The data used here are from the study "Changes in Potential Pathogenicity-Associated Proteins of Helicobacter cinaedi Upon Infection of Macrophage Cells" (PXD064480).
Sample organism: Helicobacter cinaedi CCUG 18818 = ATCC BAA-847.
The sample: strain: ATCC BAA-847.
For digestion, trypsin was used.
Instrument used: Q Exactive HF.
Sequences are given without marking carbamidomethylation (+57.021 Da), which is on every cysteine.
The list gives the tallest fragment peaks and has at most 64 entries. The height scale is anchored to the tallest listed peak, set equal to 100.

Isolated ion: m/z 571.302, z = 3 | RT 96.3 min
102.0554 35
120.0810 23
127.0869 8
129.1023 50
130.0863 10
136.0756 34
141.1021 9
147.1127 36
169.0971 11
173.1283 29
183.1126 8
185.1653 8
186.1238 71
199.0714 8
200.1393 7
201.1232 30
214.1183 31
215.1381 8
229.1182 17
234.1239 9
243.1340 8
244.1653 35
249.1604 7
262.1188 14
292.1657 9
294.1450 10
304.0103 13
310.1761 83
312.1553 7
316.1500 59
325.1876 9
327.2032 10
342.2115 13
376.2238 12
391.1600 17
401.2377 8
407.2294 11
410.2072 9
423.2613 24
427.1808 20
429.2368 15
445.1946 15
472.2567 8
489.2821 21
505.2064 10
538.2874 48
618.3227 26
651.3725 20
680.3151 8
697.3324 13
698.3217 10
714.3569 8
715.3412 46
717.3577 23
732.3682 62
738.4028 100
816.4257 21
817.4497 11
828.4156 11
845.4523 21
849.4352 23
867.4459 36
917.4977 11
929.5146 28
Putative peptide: KVNFENLESIDIYK
Confidence: almost certain
Calculated mass: 1710.8829 Da
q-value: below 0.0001
Taxon: Helicobacter cinaedi
Residues the ladder does not order: K1-N3
Fragment matches: 738.4028 [y6], 310.1761 [y2], 732.3682 [b6], 316.1500 [int. SID], 129.1023 [y1-H2O], 538.2874 [y4], 715.3412 [b6-NH3], 867.4459 [y7], 147.1127 [y1], 102.0554 [E immonium], 136.0756 [Y immonium], 201.1232 [int. SI], 173.1283 [int. SI-CO], 618.3227 [b5], 423.2613 [y3], 849.4352 [y7-H2O], 120.0810 [F immonium], 845.4523 [b7], 489.2821 [b4], 651.3725 [y5], 229.1182 [int. ID], 391.1600 [int. NFE], 445.1946 [int. ESID], 429.2368 [int. SIDI], 262.1188 [int. NF], 342.2115 [b3], 505.2064 [int. NFEN], 130.0863 [y1-NH3], 325.1876 [b3-NH3], 234.1239 [int. NF-CO], 292.1657 [y2-H2O], 472.2567 [b4-NH3], 243.1340 [int. LE], 183.1126 [int. SI-H2O], 714.3569 [b6-H2O], 215.1381 [int. LE-CO]
Likely also present: NVIVYFYPK, 2+, precursor 571.82. Ions: 214.1183 [b2], 244.1653 [y2], 327.2032 [b3], 407.2294 [y3], 717.3577 [y5], 816.4257 [y6], 929.5146 [y7]